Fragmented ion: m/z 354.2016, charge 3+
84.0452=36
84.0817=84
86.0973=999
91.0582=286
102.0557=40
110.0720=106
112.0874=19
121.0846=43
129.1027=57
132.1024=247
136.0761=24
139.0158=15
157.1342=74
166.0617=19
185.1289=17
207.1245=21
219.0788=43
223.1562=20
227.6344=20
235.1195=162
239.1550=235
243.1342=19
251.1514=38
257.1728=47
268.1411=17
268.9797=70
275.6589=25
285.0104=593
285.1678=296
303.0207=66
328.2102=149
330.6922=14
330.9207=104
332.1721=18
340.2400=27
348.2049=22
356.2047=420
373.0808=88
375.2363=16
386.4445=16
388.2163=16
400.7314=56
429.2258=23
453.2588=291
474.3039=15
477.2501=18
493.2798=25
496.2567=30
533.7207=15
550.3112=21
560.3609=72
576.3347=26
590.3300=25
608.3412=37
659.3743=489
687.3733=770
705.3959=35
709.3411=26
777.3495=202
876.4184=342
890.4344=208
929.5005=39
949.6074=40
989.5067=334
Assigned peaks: 132.1024 -> y1 +L; 608.3412 -> y5; 705.3959 -> y6 +P; 285.1678 -> b2 +RQ; 356.2047 -> b3 +A; 453.2588 -> b4 +P; 550.3112 -> b5 +P; 275.6589 -> b5²⁺; 687.3733 -> b6 +H; 400.7314 -> b7²⁺ +I; 929.5005 -> b8 +E; 243.1342 -> y2-H2O; 493.2798 -> y4-H2O; 590.3300 -> y5-H2O; 268.1411 -> b2-NH3; 257.1728 -> a2; 328.2102 -> a3; 659.3743 -> a6; 207.1245 -> int(PH-CO); 223.1562 -> int(HI-CO); 235.1195 -> int(PH); 251.1514 -> int(HI); 332.1721 -> int(PPH); 348.2049 -> int(PHI); 477.2501 -> int(PHIE); 84.0452 -> imm E-H2O; 86.0973 -> imm L/I; 102.0557 -> imm E; 110.0720 -> imm H; 112.0874 -> imm R-NH3
Ranked matches: {"RQAPPHIEL": "almost certain"}
Modified residues: none
Formula: C47H77N15O13
Calculated mass: 1059.5825 Da
Matched intensity: 58%
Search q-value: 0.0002

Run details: The sample analysed here came from Homo sapiens. Survey of the MHC class I immunopeptidome of primary high-grade serous ovarian cancer tumors to find tumor-specific antigens, including those from non-exonic and aberrantly expressed sequences. Each tumor was analysed separately, with some tumors injected twice; there are no treatment or control groups. Conditions of this sample: material: ovarian tumor tissue; clinical group: high-grade serous ovarian carcinoma; extract: MHC class I immunoprecipitated peptides (W6/32). Protease: none. For these measurements the instrument was Q Exactive HF.